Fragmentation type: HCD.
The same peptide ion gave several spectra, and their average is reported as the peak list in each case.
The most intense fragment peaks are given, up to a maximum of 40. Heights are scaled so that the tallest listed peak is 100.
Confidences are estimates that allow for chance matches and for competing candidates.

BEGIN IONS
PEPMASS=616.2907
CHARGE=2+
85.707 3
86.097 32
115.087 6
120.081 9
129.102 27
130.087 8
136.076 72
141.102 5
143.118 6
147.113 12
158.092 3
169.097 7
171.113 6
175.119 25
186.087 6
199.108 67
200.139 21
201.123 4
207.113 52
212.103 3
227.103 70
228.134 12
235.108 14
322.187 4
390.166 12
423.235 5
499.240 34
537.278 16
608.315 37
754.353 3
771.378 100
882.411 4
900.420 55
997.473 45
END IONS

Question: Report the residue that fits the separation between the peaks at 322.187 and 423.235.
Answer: The observed gap, 101.048, agrees with the residue mass of threonine (T), 101.048.

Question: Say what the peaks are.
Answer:
y6 771.378
Y immonium 136.076
int. PE 227.103
int. PE-28 199.108
y7 900.420
a2 207.113
y8 997.473
y5 608.315
y8^2+ 499.240
y1 175.119
y4 537.278
b2 235.108
int. PEY 390.166
F immonium 120.081
int. AP 169.097
int. AN 186.087
y3 423.235
int. AP-28 141.102
y7-18 882.411
y2 322.187
y1-17 158.092
y6-17 754.353

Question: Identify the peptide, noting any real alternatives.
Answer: YAPEYANTFR
Estimated confidence: confident, 99%
Other possibilities: none

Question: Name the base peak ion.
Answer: m/z 771.378 is assigned as y6, that is, the last 6 residues (YANTFR), charge 1+.

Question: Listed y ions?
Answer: y1, y2, y3, y4, y5, y6, y7 and y8.